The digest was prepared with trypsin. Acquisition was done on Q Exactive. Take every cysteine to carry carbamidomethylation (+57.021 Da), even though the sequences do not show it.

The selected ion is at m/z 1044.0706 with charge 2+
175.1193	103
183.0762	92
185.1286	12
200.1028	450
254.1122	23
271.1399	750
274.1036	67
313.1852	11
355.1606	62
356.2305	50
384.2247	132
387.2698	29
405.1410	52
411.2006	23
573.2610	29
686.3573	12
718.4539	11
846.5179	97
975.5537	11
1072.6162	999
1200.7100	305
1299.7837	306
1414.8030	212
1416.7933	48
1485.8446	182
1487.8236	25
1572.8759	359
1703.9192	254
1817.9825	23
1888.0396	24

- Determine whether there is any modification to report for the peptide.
  None to report.

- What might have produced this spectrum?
  AQALMSADVKPEQFAILVR (99%)

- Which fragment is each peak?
  175.1193: y1
183.0762: b2-NH3
185.1286: internal AL
200.1028: b2
254.1122: b3-NH3
271.1399: b3
274.1036: internal SAD
313.1852: internal QAL
355.1606: internal PEQ
356.2305: a4
384.2247: b4
387.2698: y3
405.1410: internal MSAD
718.4539: y6
846.5179: y7
975.5537: y8
1072.6162: y9
1200.7100: y10
1299.7837: y11
1414.8030: y12
1485.8446: y13
1572.8759: y14
1703.9192: y15
1888.0396: y17

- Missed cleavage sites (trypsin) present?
  No, none.

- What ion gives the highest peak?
  Assignment for m/z 1072.6162: y9, i.e. the last 9 residues (PEQFAILVR), charge 1+.